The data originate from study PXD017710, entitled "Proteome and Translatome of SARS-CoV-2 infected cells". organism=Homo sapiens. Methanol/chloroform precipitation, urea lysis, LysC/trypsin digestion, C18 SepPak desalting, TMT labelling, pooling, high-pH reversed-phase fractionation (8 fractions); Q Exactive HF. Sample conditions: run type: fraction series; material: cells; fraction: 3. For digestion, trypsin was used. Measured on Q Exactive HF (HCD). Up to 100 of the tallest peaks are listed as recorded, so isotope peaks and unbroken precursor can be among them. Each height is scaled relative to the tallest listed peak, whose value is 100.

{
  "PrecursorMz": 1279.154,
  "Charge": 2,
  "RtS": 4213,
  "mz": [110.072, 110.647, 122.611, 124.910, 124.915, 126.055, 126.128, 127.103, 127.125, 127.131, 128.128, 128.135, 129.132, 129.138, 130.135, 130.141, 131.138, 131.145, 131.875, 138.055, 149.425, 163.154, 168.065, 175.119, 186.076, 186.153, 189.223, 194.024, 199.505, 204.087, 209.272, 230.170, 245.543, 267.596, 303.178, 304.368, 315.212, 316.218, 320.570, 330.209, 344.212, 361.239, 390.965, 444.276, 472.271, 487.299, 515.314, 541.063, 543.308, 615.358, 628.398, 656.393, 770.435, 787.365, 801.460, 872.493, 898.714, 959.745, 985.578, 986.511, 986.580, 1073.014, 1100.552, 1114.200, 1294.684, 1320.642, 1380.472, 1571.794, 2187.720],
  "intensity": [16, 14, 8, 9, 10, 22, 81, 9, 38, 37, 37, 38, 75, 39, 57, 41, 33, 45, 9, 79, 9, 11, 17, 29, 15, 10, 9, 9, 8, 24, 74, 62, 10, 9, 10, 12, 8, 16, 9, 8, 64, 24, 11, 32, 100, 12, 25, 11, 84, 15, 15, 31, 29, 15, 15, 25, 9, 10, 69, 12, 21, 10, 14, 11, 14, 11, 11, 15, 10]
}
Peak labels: 110.072 H immonium; 126.128 reporter; 127.125 reporter; 127.131 reporter; 128.128 reporter; 128.135 reporter; 129.132 reporter; 129.138 reporter; 130.135 reporter; 130.141 reporter; 131.138 reporter; 131.145 reporter; 175.119 y1; 230.170 whole tag; 303.178 y2; 316.218 a1; 344.212 b1; 444.276 a2; 472.271 b2; 487.299 y4; 515.314 a3; 543.308 b3; 615.358 y5; 628.398 a4; 656.393 b4; 770.435 b5; 801.460 y7; 872.493 y8; 985.578 y9; 986.511 b7; 986.580 y9+i; 1100.552 b8; 1294.684 y12; 1320.642 b10; 1571.794 y14
Candidate sequences: {"(tmt)-NQALNTDNYGHDLASVQALQR": 0.99}
Modifications: a TMT 6/10/11-plex tag on the N-terminus
Intensity explained: 71%
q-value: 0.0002
Protein: Spectrin alpha chain, non-erythrocytic 1 (SPTAN1, Q13813)
Taxon: Homo sapiens
Measured neutral mass: 2556.293 Da